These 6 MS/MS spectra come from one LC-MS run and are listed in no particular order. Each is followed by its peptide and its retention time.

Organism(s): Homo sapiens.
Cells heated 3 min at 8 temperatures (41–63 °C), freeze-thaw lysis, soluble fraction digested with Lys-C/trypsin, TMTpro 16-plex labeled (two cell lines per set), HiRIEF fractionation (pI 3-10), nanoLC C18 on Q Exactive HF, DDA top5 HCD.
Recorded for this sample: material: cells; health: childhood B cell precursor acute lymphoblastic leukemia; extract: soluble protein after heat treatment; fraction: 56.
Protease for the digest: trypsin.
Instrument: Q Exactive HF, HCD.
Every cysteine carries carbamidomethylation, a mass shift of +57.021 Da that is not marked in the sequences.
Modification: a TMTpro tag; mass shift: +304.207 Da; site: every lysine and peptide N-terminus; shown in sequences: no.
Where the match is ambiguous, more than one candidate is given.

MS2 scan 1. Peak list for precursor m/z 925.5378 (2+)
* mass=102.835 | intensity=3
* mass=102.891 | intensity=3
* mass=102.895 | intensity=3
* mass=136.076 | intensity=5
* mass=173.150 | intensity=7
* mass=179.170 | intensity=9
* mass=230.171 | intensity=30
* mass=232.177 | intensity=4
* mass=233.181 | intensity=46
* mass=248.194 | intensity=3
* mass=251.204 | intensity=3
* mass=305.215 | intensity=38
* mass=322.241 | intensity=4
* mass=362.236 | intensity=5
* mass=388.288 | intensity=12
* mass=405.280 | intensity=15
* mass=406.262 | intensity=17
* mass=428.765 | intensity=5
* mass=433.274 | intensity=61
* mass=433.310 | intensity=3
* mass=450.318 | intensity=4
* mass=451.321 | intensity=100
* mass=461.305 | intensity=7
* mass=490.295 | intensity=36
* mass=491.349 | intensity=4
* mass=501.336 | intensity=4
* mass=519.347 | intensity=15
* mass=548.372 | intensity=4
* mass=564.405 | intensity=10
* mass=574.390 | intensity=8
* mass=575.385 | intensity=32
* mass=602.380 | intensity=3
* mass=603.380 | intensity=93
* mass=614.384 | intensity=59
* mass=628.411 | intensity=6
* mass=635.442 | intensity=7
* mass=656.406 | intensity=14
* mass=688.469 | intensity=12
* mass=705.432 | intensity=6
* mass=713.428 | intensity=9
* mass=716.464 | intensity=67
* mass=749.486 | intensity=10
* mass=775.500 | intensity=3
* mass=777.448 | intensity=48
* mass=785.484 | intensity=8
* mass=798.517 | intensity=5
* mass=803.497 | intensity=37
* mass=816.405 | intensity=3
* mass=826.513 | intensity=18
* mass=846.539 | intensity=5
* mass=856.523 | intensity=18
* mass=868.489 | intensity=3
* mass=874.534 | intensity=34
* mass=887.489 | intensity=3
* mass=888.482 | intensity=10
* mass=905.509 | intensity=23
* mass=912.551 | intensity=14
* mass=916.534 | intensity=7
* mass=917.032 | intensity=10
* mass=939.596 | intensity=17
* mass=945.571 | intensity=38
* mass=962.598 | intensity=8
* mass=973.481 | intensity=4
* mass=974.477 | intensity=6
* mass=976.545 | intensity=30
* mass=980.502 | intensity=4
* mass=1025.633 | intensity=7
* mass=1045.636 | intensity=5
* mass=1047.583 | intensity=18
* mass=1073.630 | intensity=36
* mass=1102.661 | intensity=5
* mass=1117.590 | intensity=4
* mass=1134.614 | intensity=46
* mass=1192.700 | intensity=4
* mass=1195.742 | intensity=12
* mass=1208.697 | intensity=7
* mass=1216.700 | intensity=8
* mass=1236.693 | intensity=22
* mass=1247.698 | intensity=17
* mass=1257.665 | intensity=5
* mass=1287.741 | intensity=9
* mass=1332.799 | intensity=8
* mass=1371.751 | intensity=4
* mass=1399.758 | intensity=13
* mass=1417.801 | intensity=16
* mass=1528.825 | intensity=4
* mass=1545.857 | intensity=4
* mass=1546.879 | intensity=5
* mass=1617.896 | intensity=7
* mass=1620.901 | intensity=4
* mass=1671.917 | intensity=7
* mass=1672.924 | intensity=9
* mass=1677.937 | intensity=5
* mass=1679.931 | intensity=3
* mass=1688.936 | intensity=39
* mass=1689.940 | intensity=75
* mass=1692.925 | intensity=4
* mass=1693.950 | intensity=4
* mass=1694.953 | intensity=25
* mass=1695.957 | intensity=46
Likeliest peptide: QGLISAAQYYK (very high)
Matched peaks: 136.076 [imm(Y)]; 305.215 [cleaved tag]; 405.280 [a1]; 433.274 [b1]; 433.310 [y1-H2O]; 451.321 [y1]; 490.295 [b2]; 575.385 [a3]; 603.380 [b3]; 614.384 [y2]; 688.469 [a4]; 716.464 [b4]; 775.500 [a5]; 777.448 [y3]; 785.484 [b5-H2O]; 803.497 [b5]; 846.539 [a6]; 856.523 [b6-H2O]; 874.534 [b6]; 888.482 [y4-NH3]; 905.509 [y4]; 916.534 [p-H2O^2+]; 917.032 [p-NH3^2+]; 945.571 [b7]; 976.545 [y5]; 1045.636 [a8]; 1047.583 [y6]; 1073.630 [b8]; 1117.590 [y7-NH3]; 1134.614 [y7]; 1208.697 [a9]; 1236.693 [b9]; 1247.698 [y8]; 1399.758 [b10]; 1417.801 [y10]
Probably co-isolated: TIHGLIYNALK/2 at m/z 926.07, with 519.347 [b2]; 564.405 [y2]; 635.442 [y3]; 656.406 [b3]; 713.428 [b4]; 749.486 [y4]; 826.513 [b5]; 912.551 [y5]; 939.596 [b6]; 1025.633 [y6]; 1102.661 [b7]; 1195.742 [y8]; 1216.700 [b8]; 1287.741 [b9]; 1332.799 [y9]
Elution time: 41.2 minutes

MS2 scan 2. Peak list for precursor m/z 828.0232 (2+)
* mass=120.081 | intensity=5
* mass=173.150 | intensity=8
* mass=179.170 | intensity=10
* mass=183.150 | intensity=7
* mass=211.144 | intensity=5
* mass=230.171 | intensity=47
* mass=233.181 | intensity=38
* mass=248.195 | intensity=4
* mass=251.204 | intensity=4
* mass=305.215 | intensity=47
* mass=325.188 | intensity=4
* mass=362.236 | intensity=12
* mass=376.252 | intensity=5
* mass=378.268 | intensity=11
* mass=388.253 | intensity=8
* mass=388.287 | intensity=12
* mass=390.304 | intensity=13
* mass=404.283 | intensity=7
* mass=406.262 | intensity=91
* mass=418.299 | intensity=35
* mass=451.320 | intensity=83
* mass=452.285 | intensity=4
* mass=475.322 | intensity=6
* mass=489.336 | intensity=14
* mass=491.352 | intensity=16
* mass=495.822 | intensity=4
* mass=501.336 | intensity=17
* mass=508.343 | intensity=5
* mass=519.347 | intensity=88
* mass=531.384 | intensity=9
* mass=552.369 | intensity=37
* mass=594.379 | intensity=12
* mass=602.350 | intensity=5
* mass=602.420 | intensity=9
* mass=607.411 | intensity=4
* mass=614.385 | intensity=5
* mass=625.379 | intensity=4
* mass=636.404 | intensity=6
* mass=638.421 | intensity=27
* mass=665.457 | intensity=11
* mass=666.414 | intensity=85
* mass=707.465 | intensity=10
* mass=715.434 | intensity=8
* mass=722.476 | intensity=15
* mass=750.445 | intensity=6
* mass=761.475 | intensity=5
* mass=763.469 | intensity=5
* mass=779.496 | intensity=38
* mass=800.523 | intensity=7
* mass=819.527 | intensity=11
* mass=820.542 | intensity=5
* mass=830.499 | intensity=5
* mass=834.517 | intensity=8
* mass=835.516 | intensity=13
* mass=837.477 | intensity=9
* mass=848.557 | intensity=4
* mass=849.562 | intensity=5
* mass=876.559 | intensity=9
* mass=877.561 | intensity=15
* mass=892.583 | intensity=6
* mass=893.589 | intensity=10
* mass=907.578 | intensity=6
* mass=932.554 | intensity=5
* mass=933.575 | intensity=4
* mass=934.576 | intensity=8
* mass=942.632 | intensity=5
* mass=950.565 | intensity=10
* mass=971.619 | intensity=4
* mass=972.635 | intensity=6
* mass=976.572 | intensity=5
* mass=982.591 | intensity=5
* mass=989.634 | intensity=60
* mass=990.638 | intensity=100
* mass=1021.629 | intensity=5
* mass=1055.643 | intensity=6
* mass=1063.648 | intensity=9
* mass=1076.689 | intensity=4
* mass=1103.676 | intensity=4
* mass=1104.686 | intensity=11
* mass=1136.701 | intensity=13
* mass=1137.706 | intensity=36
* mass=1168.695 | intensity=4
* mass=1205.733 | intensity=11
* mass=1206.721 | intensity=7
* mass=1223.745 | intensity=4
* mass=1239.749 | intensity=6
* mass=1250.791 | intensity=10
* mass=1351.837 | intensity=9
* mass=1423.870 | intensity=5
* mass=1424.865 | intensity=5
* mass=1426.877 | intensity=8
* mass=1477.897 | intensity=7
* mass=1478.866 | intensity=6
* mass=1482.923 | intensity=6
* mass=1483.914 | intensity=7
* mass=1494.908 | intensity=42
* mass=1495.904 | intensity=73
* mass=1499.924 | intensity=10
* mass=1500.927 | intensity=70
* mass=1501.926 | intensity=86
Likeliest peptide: TIFPLGGLTK (very high)
Matched peaks: 120.081 [imm(F)]; 305.215 [cleaved tag]; 325.188 [int PLGG]; 378.268 [a1]; 406.262 [b1]; 451.320 [y1]; 491.352 [a2]; 501.336 [b2-H2O]; 519.347 [b2]; 552.369 [y2]; 638.421 [a3]; 665.457 [y3]; 666.414 [b3]; 722.476 [y4]; 763.469 [b4]; 779.496 [y5]; 848.557 [a5]; 876.559 [b5]; 892.583 [y6]; 933.575 [b6]; 971.619 [y7-H2O]; 989.634 [y7]; 1103.676 [b8]; 1136.701 [y8]
Elution time: 51.5 minutes

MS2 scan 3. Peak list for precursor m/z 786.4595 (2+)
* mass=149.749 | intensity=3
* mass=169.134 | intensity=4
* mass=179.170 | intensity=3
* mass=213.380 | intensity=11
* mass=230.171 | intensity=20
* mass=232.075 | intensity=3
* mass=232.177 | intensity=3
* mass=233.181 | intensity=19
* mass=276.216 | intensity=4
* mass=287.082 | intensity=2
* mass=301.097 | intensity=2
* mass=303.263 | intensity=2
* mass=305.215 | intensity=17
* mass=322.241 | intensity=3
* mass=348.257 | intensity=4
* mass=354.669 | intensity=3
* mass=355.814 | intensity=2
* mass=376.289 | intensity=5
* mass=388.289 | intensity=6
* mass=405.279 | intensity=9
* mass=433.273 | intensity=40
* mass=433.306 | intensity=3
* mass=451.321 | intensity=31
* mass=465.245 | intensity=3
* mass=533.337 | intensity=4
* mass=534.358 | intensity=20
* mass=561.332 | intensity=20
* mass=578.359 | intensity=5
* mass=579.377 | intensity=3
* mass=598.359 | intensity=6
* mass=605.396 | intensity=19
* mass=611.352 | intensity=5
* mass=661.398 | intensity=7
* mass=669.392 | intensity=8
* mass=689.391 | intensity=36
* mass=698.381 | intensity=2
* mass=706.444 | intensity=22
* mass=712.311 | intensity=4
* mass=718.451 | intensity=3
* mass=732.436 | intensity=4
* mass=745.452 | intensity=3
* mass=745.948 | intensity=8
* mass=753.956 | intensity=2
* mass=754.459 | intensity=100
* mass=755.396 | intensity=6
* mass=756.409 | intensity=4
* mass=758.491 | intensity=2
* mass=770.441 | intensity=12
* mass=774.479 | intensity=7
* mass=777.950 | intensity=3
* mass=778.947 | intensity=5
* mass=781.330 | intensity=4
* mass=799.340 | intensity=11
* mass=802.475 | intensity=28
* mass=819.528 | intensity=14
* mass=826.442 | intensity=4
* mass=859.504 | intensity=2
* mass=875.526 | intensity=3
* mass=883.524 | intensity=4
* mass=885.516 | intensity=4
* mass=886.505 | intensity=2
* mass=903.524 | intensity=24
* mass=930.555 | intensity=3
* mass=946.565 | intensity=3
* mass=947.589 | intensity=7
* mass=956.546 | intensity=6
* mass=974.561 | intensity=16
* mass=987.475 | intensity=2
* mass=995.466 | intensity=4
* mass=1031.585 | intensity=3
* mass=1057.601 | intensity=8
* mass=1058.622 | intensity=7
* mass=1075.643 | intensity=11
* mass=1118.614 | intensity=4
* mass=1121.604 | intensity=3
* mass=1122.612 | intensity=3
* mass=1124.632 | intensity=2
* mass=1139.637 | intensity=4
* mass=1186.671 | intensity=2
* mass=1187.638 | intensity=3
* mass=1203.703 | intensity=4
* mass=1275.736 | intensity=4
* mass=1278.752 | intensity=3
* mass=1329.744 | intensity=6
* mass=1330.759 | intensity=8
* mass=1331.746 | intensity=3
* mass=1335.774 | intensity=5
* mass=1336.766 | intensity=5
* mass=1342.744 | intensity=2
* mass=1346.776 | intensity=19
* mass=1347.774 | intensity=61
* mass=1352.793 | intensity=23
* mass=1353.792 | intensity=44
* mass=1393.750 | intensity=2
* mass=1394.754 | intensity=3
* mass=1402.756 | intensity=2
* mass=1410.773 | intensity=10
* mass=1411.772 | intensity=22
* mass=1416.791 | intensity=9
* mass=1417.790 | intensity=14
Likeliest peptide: QQQLTAM(+15.99)K (very high)
Matched peaks: 305.215 [cleaved tag]; 405.279 [a1]; 433.273 [b1]; 451.321 [y1]; 533.337 [a2]; 534.358 [y2-CH4SO]; 561.332 [b2]; 598.359 [y2]; 605.396 [y3-CH4SO]; 661.398 [a3]; 669.392 [y3]; 689.391 [b3]; 706.444 [y4-CH4SO]; 754.459 [p-CH4SO^2+]; 770.441 [y4]; 774.479 [a4]; 777.950 [p-NH3^2+]; 802.475 [b4]; 819.528 [y5-CH4SO]; 875.526 [a5]; 883.524 [y5]; 885.516 [b5-H2O]; 886.505 [b5-NH3]; 903.524 [b5]; 946.565 [a6]; 947.589 [y6-CH4SO]; 956.546 [b6-H2O]; 974.561 [b6]; 1057.601 [b7-CH4SO]; 1075.643 [y7-CH4SO]; 1121.604 [b7]; 1122.612 [y7-NH3]; 1139.637 [y7]
Elution time: 26.4 minutes

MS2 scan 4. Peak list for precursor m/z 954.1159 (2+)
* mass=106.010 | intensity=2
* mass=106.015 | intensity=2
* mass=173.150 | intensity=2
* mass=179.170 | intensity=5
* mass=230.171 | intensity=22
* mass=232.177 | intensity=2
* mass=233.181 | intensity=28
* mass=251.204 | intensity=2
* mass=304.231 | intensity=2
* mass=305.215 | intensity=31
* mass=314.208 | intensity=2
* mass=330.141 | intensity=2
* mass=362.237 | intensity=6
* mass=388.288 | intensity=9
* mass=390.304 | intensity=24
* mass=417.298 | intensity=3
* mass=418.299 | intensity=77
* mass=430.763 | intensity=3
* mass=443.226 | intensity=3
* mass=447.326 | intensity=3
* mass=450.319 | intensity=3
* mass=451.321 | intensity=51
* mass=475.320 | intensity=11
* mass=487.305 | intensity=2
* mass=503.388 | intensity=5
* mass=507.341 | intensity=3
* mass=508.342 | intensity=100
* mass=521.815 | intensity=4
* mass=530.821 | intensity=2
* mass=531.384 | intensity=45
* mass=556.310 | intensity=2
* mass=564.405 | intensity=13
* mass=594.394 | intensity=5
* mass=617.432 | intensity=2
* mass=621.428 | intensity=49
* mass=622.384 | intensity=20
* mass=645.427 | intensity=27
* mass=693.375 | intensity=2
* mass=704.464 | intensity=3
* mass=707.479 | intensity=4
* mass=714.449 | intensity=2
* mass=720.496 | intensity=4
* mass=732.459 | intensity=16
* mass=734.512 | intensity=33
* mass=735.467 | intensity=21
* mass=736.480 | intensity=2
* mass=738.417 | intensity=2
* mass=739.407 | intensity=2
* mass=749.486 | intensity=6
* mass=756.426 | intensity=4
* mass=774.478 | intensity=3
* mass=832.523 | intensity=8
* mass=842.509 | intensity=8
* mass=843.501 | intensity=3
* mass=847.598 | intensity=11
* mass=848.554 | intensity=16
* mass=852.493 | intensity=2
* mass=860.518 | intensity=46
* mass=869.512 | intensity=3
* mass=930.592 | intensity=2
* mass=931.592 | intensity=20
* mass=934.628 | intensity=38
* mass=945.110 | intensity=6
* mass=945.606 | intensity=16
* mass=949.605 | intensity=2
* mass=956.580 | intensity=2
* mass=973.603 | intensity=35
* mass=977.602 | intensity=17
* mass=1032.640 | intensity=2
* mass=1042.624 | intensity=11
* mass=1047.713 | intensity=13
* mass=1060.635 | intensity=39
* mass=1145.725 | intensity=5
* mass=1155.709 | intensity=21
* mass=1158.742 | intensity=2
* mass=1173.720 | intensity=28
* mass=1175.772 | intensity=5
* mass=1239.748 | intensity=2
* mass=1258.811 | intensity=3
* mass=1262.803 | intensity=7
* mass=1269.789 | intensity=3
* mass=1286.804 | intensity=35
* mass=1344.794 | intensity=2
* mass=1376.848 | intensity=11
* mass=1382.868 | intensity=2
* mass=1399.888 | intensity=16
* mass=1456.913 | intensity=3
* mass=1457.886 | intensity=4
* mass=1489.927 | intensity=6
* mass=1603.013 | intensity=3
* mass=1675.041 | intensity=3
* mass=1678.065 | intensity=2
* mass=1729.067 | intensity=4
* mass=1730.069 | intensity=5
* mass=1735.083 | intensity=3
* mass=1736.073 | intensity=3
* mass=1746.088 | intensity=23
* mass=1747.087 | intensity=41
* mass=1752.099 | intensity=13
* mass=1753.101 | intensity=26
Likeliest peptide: LINSQISLLIGK (very high)
Matched peaks: 305.215 [cleaved tag]; 314.208 [int ISL]; 330.141 [int NSQ]; 390.304 [a1]; 418.299 [b1]; 443.226 [int INSQ]; 451.321 [y1]; 503.388 [a2]; 508.342 [y2]; 531.384 [b2]; 617.432 [a3]; 621.428 [y3]; 645.427 [b3]; 704.464 [a4]; 714.449 [b4-H2O]; 732.459 [b4]; 734.512 [y4]; 832.523 [a5]; 842.509 [b5-H2O]; 847.598 [y5]; 860.518 [b5]; 934.628 [y6]; 945.110 [p-H2O^2+]; 945.606 [p-NH3^2+]; 956.580 [b6-NH3]; 973.603 [b6]; 1032.640 [a7]; 1042.624 [b7-H2O]; 1047.713 [y7]; 1060.635 [b7]; 1145.725 [a8]; 1155.709 [b8-H2O]; 1158.742 [y8-NH3]; 1173.720 [b8]; 1175.772 [y8]; 1258.811 [a9]; 1262.803 [y9]; 1286.804 [b9]; 1376.848 [y10]; 1382.868 [b10-NH3]; 1399.888 [b10]; 1456.913 [b11]; 1489.927 [y11]
Elution time: 54.7 minutes

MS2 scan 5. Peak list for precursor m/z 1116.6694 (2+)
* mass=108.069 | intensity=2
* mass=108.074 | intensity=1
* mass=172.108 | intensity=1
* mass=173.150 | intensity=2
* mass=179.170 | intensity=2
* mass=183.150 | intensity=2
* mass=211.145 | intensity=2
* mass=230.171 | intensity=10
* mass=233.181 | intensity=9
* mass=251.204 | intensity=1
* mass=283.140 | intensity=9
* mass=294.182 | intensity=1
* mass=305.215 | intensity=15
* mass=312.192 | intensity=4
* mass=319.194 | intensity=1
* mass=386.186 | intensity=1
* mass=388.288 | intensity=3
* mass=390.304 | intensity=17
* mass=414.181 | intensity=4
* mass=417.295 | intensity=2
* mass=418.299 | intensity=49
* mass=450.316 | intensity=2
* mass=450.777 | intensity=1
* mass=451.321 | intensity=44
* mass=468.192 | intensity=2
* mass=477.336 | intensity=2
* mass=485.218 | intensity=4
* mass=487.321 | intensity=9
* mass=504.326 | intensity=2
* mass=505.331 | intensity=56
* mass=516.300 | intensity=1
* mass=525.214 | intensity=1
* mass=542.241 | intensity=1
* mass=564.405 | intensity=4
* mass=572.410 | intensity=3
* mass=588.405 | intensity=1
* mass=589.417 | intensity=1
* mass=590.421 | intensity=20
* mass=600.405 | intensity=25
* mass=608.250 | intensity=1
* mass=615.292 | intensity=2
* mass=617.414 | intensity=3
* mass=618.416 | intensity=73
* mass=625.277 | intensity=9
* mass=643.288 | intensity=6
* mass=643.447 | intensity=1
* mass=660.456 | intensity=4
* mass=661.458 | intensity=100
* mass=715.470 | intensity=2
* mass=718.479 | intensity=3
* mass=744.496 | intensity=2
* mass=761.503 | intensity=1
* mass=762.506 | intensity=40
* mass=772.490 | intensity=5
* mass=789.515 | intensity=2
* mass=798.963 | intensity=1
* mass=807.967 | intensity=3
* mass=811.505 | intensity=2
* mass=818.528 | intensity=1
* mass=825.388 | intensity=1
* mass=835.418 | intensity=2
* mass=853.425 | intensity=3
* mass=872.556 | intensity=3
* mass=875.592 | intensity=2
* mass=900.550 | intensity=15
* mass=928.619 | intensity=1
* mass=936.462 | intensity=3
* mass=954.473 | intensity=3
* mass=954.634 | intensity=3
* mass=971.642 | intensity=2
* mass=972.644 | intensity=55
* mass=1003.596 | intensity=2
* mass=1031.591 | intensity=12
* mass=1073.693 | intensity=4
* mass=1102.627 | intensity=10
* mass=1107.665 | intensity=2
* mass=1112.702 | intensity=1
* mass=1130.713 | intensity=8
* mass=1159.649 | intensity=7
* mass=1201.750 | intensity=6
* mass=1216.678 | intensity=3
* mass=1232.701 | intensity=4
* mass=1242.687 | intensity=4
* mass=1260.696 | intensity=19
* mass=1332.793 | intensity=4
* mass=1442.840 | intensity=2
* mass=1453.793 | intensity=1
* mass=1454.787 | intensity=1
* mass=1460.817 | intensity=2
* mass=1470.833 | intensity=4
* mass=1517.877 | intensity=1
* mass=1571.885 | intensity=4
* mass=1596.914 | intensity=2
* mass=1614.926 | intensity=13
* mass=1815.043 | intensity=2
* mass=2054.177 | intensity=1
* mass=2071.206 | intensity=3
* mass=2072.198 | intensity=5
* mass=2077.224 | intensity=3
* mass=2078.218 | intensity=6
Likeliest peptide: ISLPGQMAGTPITPLK (very high)
Matched peaks: 183.150 [int LP-CO]; 211.145 [int LP]; 283.140 [int PGQ]; 294.182 [int TPI-H2O]; 305.215 [cleaved tag]; 312.192 [int TPI]; 390.304 [a1]; 414.181 [int PGQM]; 418.299 [b1]; 451.321 [y1]; 477.336 [a2]; 485.218 [int PGQMA]; 487.321 [b2-H2O]; 505.331 [b2]; 542.241 [int PGQMAG]; 564.405 [y2]; 590.421 [a3]; 600.405 [b3-H2O]; 618.416 [b3]; 643.447 [y3-H2O]; 661.458 [y3]; 715.470 [b4]; 744.496 [y4-H2O]; 762.506 [y4]; 772.490 [b5]; 798.963 [y13-H2O^2+]; 807.967 [y13^2+]; 872.556 [a6]; 875.592 [y5]; 900.550 [b6]; 954.634 [y6-H2O]; 972.644 [y6]; 1003.596 [a7]; 1031.591 [b7]; 1073.693 [y7]; 1102.627 [b8]; 1107.665 [p-H2O^2+]; 1112.702 [y8-H2O]; 1130.713 [y8]; 1159.649 [b9]; 1201.750 [y9]; 1232.701 [a10]; 1242.687 [b10-H2O]; 1260.696 [b10]; 1332.793 [y10]; 1442.840 [y11-H2O]; 1470.833 [b12]; 1517.877 [y12]; 1571.885 [b13]; 1596.914 [y13-H2O]; 1614.926 [y13]; 1815.043 [y15]
Elution time: 51.1 minutes

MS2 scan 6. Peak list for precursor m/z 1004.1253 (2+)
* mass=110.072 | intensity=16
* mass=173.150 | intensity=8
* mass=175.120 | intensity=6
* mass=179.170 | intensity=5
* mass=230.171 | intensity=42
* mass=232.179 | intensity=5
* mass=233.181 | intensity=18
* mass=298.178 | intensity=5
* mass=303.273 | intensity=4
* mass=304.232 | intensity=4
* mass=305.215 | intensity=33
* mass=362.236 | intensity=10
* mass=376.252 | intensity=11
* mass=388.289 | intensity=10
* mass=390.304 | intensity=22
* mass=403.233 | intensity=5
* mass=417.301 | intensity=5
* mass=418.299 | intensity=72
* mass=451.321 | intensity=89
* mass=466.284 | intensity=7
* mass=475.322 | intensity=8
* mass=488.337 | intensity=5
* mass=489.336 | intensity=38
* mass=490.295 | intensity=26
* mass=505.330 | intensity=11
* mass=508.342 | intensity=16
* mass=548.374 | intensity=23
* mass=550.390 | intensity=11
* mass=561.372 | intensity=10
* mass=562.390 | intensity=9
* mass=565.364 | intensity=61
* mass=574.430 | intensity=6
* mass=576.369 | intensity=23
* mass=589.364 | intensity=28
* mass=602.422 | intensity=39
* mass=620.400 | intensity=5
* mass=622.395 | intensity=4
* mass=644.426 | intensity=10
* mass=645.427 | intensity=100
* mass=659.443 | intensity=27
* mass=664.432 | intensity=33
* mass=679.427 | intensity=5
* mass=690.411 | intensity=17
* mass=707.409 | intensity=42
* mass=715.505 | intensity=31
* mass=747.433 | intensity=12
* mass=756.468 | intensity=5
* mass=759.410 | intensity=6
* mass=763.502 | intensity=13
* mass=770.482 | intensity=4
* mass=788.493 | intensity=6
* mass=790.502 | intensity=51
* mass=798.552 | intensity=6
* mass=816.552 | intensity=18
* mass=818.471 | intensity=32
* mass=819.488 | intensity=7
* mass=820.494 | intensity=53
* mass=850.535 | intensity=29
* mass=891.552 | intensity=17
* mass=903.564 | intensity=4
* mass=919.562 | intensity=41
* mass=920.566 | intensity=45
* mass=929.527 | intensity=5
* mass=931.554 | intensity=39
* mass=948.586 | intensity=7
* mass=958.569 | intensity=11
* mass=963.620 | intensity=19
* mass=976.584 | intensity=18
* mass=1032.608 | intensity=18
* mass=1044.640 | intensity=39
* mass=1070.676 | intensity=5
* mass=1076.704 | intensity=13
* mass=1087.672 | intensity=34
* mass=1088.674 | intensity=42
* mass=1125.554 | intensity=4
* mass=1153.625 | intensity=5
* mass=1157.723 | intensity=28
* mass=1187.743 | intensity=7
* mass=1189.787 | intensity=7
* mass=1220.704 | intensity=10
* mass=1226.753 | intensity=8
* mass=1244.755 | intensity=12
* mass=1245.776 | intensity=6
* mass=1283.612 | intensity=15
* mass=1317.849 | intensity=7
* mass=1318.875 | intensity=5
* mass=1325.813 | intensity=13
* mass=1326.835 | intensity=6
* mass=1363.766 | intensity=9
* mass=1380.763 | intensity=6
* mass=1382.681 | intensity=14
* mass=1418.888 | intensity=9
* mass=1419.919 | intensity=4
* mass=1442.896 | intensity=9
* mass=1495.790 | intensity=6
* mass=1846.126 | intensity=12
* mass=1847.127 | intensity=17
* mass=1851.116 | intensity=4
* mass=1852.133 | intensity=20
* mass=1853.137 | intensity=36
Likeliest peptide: GQVTGALLLSVVGGK (very high)
Matched peaks: 305.215 [cleaved tag]; 362.236 [b1]; 451.321 [y1]; 490.295 [b2]; 508.342 [y2]; 561.372 [a3]; 565.364 [y3]; 589.364 [b3]; 664.432 [y4]; 690.411 [b4]; 747.433 [b5]; 763.502 [y5]; 818.471 [b6]; 850.535 [y6]; 903.564 [a7]; 931.554 [b7]; 963.620 [y7]; 1044.640 [b8]; 1076.704 [y8]; 1157.723 [b9]; 1189.787 [y9]; 1226.753 [b10-H2O]; 1244.755 [b10]; 1317.849 [y11]; 1325.813 [b11-H2O]; 1418.888 [y12]; 1442.896 [b12]
Elution time: 54.0 minutes